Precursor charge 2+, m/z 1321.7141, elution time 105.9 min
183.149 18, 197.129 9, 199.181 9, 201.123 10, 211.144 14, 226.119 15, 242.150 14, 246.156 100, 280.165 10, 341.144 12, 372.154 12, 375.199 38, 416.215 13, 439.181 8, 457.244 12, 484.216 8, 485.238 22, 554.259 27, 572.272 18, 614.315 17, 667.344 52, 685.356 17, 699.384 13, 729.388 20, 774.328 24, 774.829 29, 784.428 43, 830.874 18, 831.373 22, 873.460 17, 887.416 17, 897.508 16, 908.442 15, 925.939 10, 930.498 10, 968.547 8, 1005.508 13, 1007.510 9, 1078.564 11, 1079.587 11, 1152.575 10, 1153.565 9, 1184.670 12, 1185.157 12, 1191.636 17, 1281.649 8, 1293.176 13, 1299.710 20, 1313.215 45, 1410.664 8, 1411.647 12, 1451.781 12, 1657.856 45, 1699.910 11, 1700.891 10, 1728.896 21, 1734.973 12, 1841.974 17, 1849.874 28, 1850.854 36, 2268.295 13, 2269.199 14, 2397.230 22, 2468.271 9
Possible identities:
  (pyro)-QYPISLVLAPTRELAVQIYEEAR 99%
Modifications: cyclisation to pyroglutamate on the N-terminus
Theoretical neutral mass: 2641.4116 Da
Precursor mass error: +0.8 ppm
Share of listed intensity explained: 59%
Bonds covered: 15 of 22
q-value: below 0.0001
Matched peaks:
mz,ion
183.149,int PI-CO
201.123,int IS
211.144,int PI
242.150,int QI
246.156,y(2)
372.154,b(3)
375.199,y(3)
457.244,a(4)
485.238,b(4)
554.259,b(5)-H2O
572.272,b(5)
667.344,b(6)-H2O
685.356,b(6)
784.428,b(7)
873.460,y(15)(2+)
897.508,b(8)
908.442,y(7)
968.547,b(9)
1007.510,y(8)
1078.564,y(9)
1079.587,y(19)(2+)
1184.670,y(21)(2+)
1191.636,y(10)
1313.215,parent-NH3(2+)
1451.781,b(13)
1657.856,y(14)-NH3
1728.896,y(15)-NH3
1734.973,b(16)
1841.974,y(16)-NH3
2397.230,b(21)
2468.271,b(22)

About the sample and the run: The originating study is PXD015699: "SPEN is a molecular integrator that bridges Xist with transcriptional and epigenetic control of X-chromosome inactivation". The sample was sourced from Mus musculus. Conditions of this sample: material: nuclear extract; extract: GFP-trap immunoprecipitate. Enzymatic digestion was performed using trypsin. MS2 spectra: HCD, acquired on Q Exactive HF-X.